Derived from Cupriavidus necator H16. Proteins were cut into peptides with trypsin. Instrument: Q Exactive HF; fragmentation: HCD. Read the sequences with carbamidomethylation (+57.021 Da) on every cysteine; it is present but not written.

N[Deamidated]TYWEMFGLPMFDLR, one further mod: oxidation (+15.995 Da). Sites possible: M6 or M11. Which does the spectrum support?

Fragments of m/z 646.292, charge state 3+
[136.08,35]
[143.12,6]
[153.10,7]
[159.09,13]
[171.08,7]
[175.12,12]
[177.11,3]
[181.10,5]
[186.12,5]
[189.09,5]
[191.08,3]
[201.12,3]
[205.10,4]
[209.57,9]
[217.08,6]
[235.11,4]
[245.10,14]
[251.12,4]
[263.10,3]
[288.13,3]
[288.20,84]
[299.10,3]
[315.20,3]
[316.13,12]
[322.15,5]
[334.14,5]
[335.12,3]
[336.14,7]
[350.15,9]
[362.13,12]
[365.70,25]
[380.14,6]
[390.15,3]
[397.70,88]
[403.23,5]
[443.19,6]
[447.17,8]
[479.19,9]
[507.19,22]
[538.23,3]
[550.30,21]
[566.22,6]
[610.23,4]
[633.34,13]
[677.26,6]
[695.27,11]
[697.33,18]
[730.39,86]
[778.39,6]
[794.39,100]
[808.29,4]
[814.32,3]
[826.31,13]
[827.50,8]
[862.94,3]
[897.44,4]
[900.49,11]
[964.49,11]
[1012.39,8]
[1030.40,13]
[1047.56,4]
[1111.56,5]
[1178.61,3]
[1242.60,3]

Site: M11. Peptide: N[Deamidated]TYWEMFGLPM[Oxidation]FDLR. Supporting ion data: y6++ at 397.70, y5+ at 697.33 and y6+ at 794.39. Fit: M11, not M6.

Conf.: secure, 99%
Peak annotations:
175.12  y1+
288.20  y2+
403.23  y3+
550.30  y4+
697.33  y5+
794.39  y6+
397.70  y6++
964.49  y8+
1111.56  y9+
1242.60  y10+
217.08  b2+
380.14  b3+
566.22  b4+
695.27  b5+
826.31  b6+
1030.40  b8+
633.34  y5-CH4SO+
730.39  y6-CH4SO+
365.70  y6-CH4SO++
900.49  y8-CH4SO+
1047.56  y9-CH4SO+
1178.61  y10-CH4SO+
362.13  b3-H2O+
677.26  b5-H2O+
808.29  b6-H2O+
1012.39  b8-H2O+
189.09  a2+
538.23  a4+
205.10  internal-FG
235.11  internal-FD-CO
245.10  internal-PM[Oxidation]
263.10  internal-FD
288.13  internal-WE-CO
316.13  internal-WE
322.15  internal-YW-CO
336.14  internal-MFG
350.15  internal-YW
447.17  internal-WEM
479.19  internal-YWE
507.19  internal-PM[Oxidation]FD
610.23  internal-YWEM
136.08  immonium Y
159.09  immonium W